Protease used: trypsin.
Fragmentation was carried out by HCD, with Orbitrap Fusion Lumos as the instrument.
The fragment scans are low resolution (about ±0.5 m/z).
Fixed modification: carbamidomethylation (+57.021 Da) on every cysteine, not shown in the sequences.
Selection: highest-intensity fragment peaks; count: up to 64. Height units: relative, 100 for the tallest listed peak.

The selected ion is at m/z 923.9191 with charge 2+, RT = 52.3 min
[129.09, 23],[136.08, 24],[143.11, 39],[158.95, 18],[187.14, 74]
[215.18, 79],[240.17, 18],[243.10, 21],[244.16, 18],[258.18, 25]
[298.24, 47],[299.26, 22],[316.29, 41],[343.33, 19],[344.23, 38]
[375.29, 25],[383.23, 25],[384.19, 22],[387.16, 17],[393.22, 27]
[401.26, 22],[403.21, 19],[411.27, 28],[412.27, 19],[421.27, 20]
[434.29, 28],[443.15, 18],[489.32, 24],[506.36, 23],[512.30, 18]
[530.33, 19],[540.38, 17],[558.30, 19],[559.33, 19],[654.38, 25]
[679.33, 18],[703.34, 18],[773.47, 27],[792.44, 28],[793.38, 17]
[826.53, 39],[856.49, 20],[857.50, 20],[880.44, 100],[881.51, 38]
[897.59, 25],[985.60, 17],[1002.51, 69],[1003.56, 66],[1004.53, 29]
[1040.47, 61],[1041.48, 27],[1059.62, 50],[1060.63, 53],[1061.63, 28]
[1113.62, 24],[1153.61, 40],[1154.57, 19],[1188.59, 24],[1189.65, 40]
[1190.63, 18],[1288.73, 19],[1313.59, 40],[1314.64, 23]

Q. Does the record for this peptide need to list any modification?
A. No, none.

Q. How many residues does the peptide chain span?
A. It has 16 residues.

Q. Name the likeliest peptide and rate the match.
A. IGSYICLCPEGYTGEK - 0.99

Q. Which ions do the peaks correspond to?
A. 129.09 is y1-H2O, 136.08 is imm. Y, 143.11 is a2, 240.17 is b3-H2O, 258.18 is b3, 393.22 is a4, 403.21 is b4-H2O, 421.27 is b4, 434.29 is y4, 506.36 is a5, 654.38 is y6, 880.44 is y8, 881.51 is y8 isotope, 1040.47 is y9, 1041.48 is y9 isotope, 1153.61 is y10, 1154.57 is y10 isotope, 1313.59 is y11, 1314.64 is y11 isotope

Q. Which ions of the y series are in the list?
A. y4, y6, y8, y9, y10 and y11.

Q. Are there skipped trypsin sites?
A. Zero missed sites.